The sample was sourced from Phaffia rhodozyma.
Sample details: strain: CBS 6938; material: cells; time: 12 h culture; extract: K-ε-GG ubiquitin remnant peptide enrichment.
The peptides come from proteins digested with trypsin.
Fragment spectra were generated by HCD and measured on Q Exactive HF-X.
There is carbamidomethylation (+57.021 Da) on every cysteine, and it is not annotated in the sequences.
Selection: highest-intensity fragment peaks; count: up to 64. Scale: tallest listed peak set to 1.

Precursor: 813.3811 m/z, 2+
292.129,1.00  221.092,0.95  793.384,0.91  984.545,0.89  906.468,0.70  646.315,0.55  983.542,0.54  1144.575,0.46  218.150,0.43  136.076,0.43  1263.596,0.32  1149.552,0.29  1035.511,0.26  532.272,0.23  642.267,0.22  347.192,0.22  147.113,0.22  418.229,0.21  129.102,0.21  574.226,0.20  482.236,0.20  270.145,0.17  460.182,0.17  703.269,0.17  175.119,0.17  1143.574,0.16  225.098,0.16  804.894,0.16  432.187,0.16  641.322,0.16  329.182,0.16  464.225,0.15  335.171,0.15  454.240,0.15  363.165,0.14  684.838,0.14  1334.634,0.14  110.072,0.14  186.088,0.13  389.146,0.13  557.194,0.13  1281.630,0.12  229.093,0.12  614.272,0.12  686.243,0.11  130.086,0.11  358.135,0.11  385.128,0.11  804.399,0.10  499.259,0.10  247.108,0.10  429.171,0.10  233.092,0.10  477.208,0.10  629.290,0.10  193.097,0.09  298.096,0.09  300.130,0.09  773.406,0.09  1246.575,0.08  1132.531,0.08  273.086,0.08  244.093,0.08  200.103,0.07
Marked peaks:
147.113 y(1) +K
218.150 y(2) +A
347.192 y(3) +E
418.229 y(4) +A
532.272 y(5) +N
646.315 y(6) +N
793.384 y(7) +F
906.468 y(8) +L
1035.511 y(9) +E
1149.552 y(10) +N
1263.596 y(11) +N
1334.634 y(12) +A
221.092 b(2) +YG
292.129 b(3) +A
363.165 b(4) +A
477.208 b(5) +N
129.102 y(1)-H2O
130.086 y(1)-NH3
329.182 y(3)-H2O
629.290 y(6)-NH3
1132.531 y(10)-NH3
1246.575 y(11)-NH3
460.182 b(5)-NH3
574.226 b(6)-NH3
703.269 b(7)-NH3
193.097 a(2)
335.171 a(4)
186.088 internal AN
200.103 internal GAA
229.093 internal NN
244.093 internal NE
300.130 internal ANN
358.135 internal NNE
429.171 internal ANNE
136.076 imm(Y)
Shortlist:
1. YGAANNELFNNAEAK	99%
Elemental formula: C70H104N20O25 | Calculated monoisotopic mass: 1624.7481 Da | Backbone bonds with an ion: 13 of 14 | Taxon: Phaffia rhodozyma | Observed mass: 1624.748 Da